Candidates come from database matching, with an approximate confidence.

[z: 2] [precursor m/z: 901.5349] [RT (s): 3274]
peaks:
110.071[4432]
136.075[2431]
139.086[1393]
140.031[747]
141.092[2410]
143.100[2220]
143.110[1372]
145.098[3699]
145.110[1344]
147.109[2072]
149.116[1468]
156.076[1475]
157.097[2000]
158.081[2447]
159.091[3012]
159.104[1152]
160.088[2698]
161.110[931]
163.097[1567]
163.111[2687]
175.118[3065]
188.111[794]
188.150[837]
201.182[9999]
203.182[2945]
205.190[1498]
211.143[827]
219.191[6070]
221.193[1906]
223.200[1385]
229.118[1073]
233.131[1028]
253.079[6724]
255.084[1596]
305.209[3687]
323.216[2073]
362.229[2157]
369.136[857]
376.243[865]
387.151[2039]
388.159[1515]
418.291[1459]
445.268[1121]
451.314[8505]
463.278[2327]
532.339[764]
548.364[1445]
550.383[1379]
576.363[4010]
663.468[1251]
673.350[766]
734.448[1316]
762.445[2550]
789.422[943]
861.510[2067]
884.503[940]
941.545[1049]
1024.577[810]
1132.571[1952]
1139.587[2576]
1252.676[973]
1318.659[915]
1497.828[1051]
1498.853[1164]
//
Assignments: Imm-Y 136.08, Imm-W 159.09, tag ion 305.21, b1 362.23, b2-H2O 445.27, y1 451.31, b2 463.28, a3 548.36, y2 550.38, b3 576.36, y3 663.47, a4 734.45, b4 762.45, b5 861.51, y5 941.55, b6 1024.58, b7 1139.59, b8 1252.68
Suggested sequence: (itraq8)-GTLWVYDLVK(itraq8)
Match confidence: 0.99
Modifications: an iTRAQ 8-plex tag on the N-terminus and an iTRAQ 8-plex tag on K10 | Precursor error: -2.6 ppm | Bonds covered: 9 of 9 | Organism: Penaeus vannamei | Order not shown by the fragments: none

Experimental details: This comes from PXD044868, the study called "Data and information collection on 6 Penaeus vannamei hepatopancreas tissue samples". Source organism: Penaeus vannamei. Conditions of this sample: material: hepatopancreas; treatment: white spot syndrome virus infection; time: 12 h post infection. Proteins were proteolysed with trypsin. Instrument for these spectra: Q Exactive HF.